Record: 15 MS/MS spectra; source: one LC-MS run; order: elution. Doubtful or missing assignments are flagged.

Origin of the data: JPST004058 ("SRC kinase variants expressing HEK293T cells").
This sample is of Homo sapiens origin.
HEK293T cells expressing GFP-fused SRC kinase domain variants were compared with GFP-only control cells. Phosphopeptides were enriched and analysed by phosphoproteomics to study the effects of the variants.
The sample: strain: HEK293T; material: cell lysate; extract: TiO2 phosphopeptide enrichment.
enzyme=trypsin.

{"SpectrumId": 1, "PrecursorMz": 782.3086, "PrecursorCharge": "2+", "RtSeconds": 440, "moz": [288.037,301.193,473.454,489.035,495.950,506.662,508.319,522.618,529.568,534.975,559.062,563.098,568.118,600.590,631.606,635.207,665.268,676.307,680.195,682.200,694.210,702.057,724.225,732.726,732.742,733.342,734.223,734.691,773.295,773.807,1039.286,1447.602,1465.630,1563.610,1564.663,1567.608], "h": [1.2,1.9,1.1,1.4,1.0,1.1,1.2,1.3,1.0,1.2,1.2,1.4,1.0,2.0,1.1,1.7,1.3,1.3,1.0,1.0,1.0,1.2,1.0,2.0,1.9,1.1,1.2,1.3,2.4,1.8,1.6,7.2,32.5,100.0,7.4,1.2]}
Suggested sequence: DTS(+79.97)RSDES(+79.97)PKPGK (0.25); else DT(+79.97)SRSDES(+79.97)PKPGK (0.20); else DTSRS(+79.97)DES(+79.97)PKPGK (0.10); else another sequence or form (0.45)
What each peak is, assuming the first: 301.193 = y3; 665.268 = y11-H2O^2; 676.307 = y6-NH3; 724.225 = b6-H2O; 773.295 = precursor-H2O^2; 773.807 = precursor-NH3^2; 1563.610 = precursor

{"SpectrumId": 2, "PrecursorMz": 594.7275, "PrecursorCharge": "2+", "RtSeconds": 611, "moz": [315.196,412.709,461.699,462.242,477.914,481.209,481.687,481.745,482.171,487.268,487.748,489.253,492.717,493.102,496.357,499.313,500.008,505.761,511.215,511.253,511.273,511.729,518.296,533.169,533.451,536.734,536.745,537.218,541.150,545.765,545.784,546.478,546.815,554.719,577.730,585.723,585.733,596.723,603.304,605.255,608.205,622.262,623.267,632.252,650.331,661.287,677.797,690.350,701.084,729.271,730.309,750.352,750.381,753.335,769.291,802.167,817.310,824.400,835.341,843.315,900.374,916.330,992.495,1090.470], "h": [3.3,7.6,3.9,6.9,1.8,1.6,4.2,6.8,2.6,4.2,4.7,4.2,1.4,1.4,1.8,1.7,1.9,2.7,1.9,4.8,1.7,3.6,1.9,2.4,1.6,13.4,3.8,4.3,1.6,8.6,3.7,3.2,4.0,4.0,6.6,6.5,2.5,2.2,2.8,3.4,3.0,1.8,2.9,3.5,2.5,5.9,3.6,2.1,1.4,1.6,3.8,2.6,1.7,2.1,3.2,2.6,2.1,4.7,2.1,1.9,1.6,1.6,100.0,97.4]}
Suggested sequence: S(+79.97)VSSSS(+79.97)YRR (0.65); else S(+79.97)VSSS(+79.97)SYRR (0.15); else S(+79.97)VSS(+79.97)SSYRR (0.05); else another sequence or form (0.15)
Protein: Vimentin (VIM, P08670); Protein positions: 5-13
What each peak is, assuming the first: 412.709 = y7-H3PO4^2; 461.699 = y7^2; 462.242 = y8-H3PO4^2; 585.723 = precursor-H2O^2; 650.331 = y5-H3PO4; 661.287 = y4; 730.309 = y5-H2O; 824.400 = y7-H3PO4; 835.341 = y6

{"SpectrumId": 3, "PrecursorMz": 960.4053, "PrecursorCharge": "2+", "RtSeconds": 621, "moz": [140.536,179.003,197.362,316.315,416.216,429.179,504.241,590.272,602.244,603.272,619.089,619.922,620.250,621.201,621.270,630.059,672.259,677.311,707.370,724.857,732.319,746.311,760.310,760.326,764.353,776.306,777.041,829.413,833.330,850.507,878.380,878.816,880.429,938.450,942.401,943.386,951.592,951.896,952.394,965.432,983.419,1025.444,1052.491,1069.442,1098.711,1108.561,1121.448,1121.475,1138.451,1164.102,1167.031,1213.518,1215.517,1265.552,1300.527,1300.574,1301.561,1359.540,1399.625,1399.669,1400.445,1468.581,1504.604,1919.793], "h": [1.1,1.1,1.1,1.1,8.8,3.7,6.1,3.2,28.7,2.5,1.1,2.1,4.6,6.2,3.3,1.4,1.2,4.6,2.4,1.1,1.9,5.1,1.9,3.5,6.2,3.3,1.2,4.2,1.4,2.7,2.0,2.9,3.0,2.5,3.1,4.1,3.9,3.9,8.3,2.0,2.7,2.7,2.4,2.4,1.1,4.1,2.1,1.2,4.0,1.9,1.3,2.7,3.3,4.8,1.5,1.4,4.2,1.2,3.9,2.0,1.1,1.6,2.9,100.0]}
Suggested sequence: DSGSSSVSSTSSSSSSSPGDK (0.90)
Modified residues: none; Protein: Zinc finger protein 703 (ZNF703, Q9H7S9); Protein positions: 169-189; Residues the ladder does not order: D1-S6, S9-T10, P18-K21
What each peak is: 416.216 = y4; 590.272 = y6; 602.244 = b7-H2O; 620.250 = b7; 677.311 = y7; 764.353 = y8; 776.306 = b9-H2O; 951.896 = precursor-NH3^2; 952.394 = precursor-NH3^2 M+1; 1025.444 = y11; 1069.442 = b12; 1138.451 = b13-H2O; 1213.518 = y13; 1300.527 = y14; 1399.625 = y15; 1504.604 = b17; 1919.793 = precursor

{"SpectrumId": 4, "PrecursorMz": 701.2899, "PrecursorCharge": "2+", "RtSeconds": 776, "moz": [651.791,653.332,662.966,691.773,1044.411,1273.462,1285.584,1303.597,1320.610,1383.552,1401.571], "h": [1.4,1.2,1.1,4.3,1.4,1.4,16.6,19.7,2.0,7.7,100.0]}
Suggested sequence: KLSSETY(+79.97)S(+79.97)QAK (0.10); else KLSS(+79.97)ETY(+79.97)SQAK (0.10); else KLS(+79.97)SETY(+79.97)SQAK (0.10); else KLSSET(+79.97)Y(+79.97)SQAK (0.05); else another sequence or form (0.65)
What each peak is, assuming the first: 1273.462 = y10; 1401.571 = precursor

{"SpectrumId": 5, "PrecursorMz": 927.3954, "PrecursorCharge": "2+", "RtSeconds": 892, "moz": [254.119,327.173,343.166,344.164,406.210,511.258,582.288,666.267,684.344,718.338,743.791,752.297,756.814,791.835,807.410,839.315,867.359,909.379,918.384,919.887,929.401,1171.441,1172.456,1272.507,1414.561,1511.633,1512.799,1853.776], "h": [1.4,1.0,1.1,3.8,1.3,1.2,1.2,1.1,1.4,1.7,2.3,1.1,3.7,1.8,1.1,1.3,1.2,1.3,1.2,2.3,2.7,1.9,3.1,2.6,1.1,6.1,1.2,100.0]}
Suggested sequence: SPSAPAATSSASSSTSSY(+79.97)K (0.65); else SPSAPAATSSASSSTS(+79.97)SYK (0.05); else SPSAPAATSSASSSTSS(+79.97)YK (0.05); else SPSAPAATSSASSS(+79.97)TSSYK (0.05); else another sequence or form (0.20)
Protein: Leucine-rich repeat-containing protein 41 (LRRC41, Q15345); Protein positions: 357-375
What each peak is, assuming the first: 343.166 = b4; 511.258 = b6; 582.288 = b7; 752.297 = y6; 791.835 = y16^2; 839.315 = y7; 918.384 = precursor-H2O^2; 1171.441 = y11; 1272.507 = y12; 1414.561 = y14; 1511.633 = y15; 1853.776 = precursor

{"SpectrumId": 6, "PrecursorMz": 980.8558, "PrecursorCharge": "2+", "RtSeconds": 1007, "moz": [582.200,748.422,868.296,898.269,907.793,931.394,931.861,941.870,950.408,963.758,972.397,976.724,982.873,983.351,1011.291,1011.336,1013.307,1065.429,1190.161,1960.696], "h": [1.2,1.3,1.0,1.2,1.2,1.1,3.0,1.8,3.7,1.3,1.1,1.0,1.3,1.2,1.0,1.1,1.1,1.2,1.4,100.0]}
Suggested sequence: GRS(+79.97)SNAY(+79.97)DPSQMC(+57.02)AEK (0.55); else GRSS(+79.97)NAY(+79.97)DPSQMC(+57.02)AEK (0.35)
Protein: Bromodomain adjacent to zinc finger domain protein 1A (BAZ1A, Q9NRL2); Protein positions: 958-973
What each peak is, assuming the first: 582.200 = b5; 907.793 = b15^2; 931.861 = precursor-H3PO4^2; 950.408 = y8; 1011.291 = b8; 1065.429 = y9; 1960.696 = precursor

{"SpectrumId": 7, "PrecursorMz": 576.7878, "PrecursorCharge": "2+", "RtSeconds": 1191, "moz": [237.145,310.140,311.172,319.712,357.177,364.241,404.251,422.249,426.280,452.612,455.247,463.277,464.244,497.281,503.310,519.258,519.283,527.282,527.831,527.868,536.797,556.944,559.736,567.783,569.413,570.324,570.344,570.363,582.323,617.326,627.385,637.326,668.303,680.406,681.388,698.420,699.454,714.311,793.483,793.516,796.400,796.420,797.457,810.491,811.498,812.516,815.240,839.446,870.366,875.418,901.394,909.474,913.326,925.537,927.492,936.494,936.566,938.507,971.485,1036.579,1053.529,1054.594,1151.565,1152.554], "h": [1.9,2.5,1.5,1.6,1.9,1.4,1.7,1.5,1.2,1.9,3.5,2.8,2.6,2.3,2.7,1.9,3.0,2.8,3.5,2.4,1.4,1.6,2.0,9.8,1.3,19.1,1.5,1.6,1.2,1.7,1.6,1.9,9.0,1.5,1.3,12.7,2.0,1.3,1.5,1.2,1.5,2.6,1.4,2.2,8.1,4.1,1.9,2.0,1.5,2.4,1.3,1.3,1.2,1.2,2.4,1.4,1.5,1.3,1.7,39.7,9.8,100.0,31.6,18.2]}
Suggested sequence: ENIKPS(+79.97)LGSK (0.90); else ENIKPSLGS(+79.97)K (0.05)
Modified residues: phosphorylation on S6; Protein: AT-rich interactive domain-containing protein 4B (ARID4B, Q4LE39); Protein positions: 463-472; Residues the ladder does not order: E1-N2, L7-K10
What each peak is, assuming the first: 357.177 = b3; 404.251 = y4; 455.247 = y8^2; 463.277 = y9-H3PO4^2; 567.783 = precursor-H2O^2; 570.324 = y6-H3PO4; 582.323 = b5; 668.303 = y6; 698.420 = y7-H3PO4; 796.400 = y7; 811.498 = y8-H3PO4; 909.474 = y8; 925.537 = y9-H3PO4

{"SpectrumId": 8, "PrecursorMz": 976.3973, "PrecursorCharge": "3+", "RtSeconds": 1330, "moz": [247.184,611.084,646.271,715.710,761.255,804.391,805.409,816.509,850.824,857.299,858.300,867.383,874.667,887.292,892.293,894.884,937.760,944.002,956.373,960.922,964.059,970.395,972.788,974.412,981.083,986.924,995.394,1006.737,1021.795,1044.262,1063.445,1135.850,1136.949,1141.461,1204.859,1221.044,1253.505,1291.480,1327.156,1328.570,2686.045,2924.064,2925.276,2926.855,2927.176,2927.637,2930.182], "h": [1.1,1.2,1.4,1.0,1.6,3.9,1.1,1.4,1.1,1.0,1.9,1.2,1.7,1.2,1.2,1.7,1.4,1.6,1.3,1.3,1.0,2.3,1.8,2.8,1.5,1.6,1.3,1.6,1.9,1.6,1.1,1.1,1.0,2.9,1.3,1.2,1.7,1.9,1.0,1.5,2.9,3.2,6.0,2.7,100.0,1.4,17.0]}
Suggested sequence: LQDSSDPDTGSEEEGSSRLS(+79.97)PPHS(+79.97)PR (0.20); else LQDSSDPDTGSEEEGSS(+79.97)RLSPPHS(+79.97)PR (0.10); else LQDSSDPDTGS(+79.97)EEEGSSRLSPPHS(+79.97)PR (0.10); else LQDSSDPDTGSEEEGS(+79.97)SRLSPPHS(+79.97)PR (0.10); else another sequence or form (0.50)
What each peak is, assuming the first: 646.271 = b6; 956.373 = y16^2; 970.395 = precursor-H2O^3; 986.924 = b19-H2O^2; 1141.461 = y20^2; 2686.045 = y24; 2927.176 = precursor

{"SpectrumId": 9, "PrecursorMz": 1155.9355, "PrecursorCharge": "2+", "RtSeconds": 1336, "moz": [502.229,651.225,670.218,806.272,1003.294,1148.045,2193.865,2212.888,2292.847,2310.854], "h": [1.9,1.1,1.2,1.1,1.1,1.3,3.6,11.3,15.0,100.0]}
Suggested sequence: ERDTS(+79.97)PDKGELVS(+79.97)DEEEDT (0.35); else ERDTS(+79.97)PDKGELVSDEEEDT(+79.97) (0.20); else another sequence or form (0.45)
What each peak is, assuming the first: 502.229 = b4; 651.225 = b5-H2O; 806.272 = y7-H3PO4; 2310.854 = precursor

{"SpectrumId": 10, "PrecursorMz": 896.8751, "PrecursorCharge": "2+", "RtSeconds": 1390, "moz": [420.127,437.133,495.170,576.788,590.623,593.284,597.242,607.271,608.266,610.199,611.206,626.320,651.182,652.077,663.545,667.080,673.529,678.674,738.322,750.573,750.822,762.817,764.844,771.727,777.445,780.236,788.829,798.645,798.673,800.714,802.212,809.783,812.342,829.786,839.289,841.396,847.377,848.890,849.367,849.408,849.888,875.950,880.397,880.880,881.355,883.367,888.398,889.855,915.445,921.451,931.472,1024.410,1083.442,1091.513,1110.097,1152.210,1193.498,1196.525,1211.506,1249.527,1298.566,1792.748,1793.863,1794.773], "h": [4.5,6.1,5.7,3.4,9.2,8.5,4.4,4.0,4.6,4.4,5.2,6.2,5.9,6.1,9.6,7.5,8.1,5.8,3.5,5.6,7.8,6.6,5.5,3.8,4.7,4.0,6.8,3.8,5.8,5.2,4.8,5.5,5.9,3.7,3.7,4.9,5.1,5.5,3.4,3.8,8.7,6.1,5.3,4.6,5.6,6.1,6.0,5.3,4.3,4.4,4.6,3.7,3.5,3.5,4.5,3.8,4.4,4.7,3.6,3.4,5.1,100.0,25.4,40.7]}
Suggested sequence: YEDSDKPFVDS(+79.97)PASR (0.65); else YEDSDKPFVDSPAS(+79.97)R (0.25)
Protein: Pre-mRNA cleavage complex 2 protein Pcf11 (PCF11, O94913); Protein positions: 718-732
What each peak is, assuming the first: 495.170 = b4; 597.242 = y5; 610.199 = b5; 750.822 = y13^2; 1196.525 = b10; 1298.566 = y11; 1792.748 = precursor

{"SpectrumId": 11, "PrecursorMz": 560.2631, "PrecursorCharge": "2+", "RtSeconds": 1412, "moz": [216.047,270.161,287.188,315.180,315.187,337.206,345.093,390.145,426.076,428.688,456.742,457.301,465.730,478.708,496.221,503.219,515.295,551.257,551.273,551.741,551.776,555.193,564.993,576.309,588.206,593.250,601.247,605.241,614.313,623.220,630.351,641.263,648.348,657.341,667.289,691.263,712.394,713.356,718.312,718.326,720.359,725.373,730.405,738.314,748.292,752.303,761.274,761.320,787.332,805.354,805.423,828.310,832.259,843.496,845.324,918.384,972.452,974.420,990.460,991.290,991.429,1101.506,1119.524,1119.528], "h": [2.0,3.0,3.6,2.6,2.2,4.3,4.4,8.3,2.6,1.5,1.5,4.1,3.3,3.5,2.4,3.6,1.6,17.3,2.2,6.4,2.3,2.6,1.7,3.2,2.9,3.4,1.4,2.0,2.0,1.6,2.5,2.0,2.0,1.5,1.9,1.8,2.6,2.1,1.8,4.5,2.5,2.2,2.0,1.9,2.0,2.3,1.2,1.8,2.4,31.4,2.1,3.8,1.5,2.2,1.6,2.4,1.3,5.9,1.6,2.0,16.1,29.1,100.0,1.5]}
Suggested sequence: KWSLNTY(+79.97)K (0.99)
Modified residues: phosphorylation on Y7; Protein: Arfaptin-1 (ARFIP1, P53367); Protein positions: 130-137; Residues the ladder does not order: N5-T6, Y7-K8
What each peak is: 287.188 = a2; 315.180 = b2; 390.145 = y2; 478.708 = b7-NH3^2; 496.221 = y7^2; 515.295 = b4; 551.257 = precursor-H2O^2; 588.206 = y4-NH3; 605.241 = y4; 713.356 = b6-NH3; 718.312 = y5; 787.332 = y6-H2O; 805.354 = y6; 974.420 = y7-NH3; 991.429 = y7; 1119.528 = precursor

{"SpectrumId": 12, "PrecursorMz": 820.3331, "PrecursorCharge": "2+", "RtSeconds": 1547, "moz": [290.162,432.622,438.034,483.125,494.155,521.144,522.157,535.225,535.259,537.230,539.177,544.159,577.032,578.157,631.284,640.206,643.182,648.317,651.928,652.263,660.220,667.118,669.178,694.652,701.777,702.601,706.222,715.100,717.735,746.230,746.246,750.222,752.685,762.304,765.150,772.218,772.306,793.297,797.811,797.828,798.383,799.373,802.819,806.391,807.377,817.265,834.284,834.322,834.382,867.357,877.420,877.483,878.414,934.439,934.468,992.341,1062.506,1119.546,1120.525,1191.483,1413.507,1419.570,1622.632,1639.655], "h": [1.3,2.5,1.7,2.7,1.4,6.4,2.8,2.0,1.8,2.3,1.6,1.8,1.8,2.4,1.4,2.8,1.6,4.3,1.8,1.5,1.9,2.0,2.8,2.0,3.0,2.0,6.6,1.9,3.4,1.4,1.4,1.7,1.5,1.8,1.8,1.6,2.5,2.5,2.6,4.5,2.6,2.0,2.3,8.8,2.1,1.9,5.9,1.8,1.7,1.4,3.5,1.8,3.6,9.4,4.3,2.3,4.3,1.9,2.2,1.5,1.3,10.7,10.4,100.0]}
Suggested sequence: GYGY(+79.97)GQGAGTLNMDR (0.95)
Modified residues: phosphorylation on Y4; Protein: Cysteine and glycine-rich protein 2 (CSRP2, Q16527); Protein positions: 70-84; Residues the ladder does not order: G1-Y2, G3-Y4, G9-T10, N12-R15
What each peak is: 521.144 = b4; 535.225 = y4; 578.157 = b5; 631.284 = y5-NH3; 648.317 = y5; 701.777 = y13-NH3^2; 706.222 = b6; 746.230 = b7-NH3; 806.391 = y7; 817.265 = b8-NH3; 834.284 = b8; 877.420 = y8; 934.439 = y9; 992.341 = b10; 1062.506 = y10; 1419.570 = y13; 1639.655 = precursor

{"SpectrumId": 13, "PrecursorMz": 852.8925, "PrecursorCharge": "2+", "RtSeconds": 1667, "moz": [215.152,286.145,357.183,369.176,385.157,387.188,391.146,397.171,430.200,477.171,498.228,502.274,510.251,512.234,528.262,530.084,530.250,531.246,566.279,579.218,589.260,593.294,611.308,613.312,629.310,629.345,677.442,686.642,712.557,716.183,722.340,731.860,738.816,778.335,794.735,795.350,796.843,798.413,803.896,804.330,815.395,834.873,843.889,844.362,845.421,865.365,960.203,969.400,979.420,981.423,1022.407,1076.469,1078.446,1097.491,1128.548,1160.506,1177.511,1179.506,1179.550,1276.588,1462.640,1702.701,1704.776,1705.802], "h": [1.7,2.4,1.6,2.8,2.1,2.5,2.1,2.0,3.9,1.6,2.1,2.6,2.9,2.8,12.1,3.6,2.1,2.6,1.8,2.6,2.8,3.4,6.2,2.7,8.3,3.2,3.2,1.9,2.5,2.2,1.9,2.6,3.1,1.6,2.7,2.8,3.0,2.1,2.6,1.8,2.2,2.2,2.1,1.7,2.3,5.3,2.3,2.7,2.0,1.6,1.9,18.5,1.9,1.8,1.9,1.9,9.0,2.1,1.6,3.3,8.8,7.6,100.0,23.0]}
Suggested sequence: LEGEVTPNSLSTSY(+79.97)K (0.99)
Modified residues: phosphorylation on Y14; Protein: Ankyrin repeat and KH domain-containing protein 1 (ANKHD1, Q8IWZ3); Protein positions: 1648-1662; Residues the ladder does not order: L1-E2, G3-E4, L10-T12, S13-K15
What each peak is: 387.188 = int GEVT; 477.171 = y3; 510.251 = b5-H2O; 528.262 = b5; 589.260 = y10^2; 611.308 = b6-H2O; 629.310 = b6; 778.335 = y6; 803.896 = precursor-H3PO4^2; 843.889 = precursor-H2O^2; 844.362 = precursor-NH3^2; 865.365 = y7; 979.420 = y8; 1076.469 = y9; 1177.511 = y10; 1276.588 = y11; 1462.640 = y13; 1704.776 = precursor

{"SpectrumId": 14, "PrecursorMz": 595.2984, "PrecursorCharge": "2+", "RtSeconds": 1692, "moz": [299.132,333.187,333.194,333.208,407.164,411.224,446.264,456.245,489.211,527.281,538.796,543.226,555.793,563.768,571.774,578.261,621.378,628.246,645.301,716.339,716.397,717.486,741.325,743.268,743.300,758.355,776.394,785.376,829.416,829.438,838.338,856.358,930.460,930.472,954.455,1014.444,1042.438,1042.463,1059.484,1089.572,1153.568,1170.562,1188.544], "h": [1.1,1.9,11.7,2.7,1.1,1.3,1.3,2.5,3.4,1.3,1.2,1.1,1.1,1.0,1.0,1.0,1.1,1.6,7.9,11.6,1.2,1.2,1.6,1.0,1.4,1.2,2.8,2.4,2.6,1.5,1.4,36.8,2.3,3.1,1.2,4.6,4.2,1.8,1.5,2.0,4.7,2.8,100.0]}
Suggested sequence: TGTTIAGVVY(+79.97)K (0.90)
Modified residues: phosphorylation on Y10; Protein: Proteasome subunit beta type-7 (PSMB7, Q99436); Protein positions: 42-52; Residues the ladder does not order: T1-T3, G7-V8, V9-K11
What each peak is: 456.245 = b5-H2O; 489.211 = y3; 527.281 = b6-H2O; 645.301 = y5; 716.339 = y6; 829.416 = y7; 930.472 = y8

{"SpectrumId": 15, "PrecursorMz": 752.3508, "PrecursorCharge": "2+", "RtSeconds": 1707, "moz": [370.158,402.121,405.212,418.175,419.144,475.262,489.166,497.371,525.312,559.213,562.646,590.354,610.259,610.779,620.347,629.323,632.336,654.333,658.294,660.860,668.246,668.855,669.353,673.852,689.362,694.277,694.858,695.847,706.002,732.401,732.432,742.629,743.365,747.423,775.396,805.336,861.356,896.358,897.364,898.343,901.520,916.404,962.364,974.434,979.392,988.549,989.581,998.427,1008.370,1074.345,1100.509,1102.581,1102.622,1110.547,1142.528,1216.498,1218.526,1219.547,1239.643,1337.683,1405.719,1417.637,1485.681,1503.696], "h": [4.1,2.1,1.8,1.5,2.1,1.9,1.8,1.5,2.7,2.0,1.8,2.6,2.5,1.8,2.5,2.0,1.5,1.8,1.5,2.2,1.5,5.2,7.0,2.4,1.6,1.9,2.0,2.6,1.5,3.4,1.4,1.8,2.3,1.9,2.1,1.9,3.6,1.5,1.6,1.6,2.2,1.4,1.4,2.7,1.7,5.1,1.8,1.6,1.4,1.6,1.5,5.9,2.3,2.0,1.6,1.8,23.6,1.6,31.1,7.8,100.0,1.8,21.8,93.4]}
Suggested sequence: S(+79.97)PHNSGLVNLTER (0.90)
Modified residues: phosphorylation on S1; Protein: Zinc finger protein 462 (ZNF462, Q96JM2); Protein positions: 350-362; Residues the ladder does not order: G6-V8, N9-L10, T11-R13
What each peak is: 402.121 = b3; 405.212 = y3; 632.336 = y5; 668.855 = y12^2; 669.353 = y12^2 M+1; 901.520 = y8; 988.549 = y9; 1102.581 = y10; 1239.643 = y11; 1503.696 = precursor